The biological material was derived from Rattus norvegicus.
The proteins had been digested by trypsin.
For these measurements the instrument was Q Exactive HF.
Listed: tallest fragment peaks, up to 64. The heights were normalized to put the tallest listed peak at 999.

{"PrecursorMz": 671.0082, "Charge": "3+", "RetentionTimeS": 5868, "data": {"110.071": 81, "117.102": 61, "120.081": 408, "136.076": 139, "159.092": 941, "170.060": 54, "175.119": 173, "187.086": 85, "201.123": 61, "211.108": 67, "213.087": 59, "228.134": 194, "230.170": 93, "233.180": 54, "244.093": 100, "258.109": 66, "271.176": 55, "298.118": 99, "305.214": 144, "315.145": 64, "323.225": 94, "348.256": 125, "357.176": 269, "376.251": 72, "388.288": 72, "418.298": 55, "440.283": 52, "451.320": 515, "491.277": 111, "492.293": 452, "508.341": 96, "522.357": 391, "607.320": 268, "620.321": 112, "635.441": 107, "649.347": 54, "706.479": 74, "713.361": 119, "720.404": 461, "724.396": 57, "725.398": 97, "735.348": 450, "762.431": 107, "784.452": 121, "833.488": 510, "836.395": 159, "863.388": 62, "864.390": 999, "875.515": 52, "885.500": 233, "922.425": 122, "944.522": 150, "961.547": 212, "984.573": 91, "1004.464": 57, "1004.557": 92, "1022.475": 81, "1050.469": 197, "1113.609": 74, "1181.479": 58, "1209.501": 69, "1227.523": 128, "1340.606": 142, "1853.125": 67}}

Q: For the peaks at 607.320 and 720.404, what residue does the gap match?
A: A difference of 113.084 is observed; it matches leucine or isoleucine (L/I), residue mass 113.084.

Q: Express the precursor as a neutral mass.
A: Mass (neutral) 2010.003 Da, computed as (m/z − 1.00728) × 3.

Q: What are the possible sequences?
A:
#1 [+304.2071]-ADEDEWQLLDGFIR [confident]

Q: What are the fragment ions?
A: 175.119 = y1 | 492.293 = y4 | 607.320 = y5 | 720.404 = y6 | 833.488 = y7 | 961.547 = y8 | 376.251 = b1 | 491.277 = b2 | 620.321 = b3 | 735.348 = b4 | 864.390 = b5 | 1050.469 = b6 | 271.176 = y2-NH3 | 944.522 = y8-NH3 | 348.256 = a1 | 836.395 = a5 | 1022.475 = a6 | 315.145 = internal WQ | 120.081 = F immonium | 159.092 = W immonium | 305.214 = tag ion

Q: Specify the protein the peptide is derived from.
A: GATOR1 complex protein DEPDC5 (Depdc5, A0A8I5YBC5), residues 974 to 987.

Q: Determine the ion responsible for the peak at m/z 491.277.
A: The annotation at m/z 491.277 is b2, which stands for the first 2 residues (AD), charge 1+.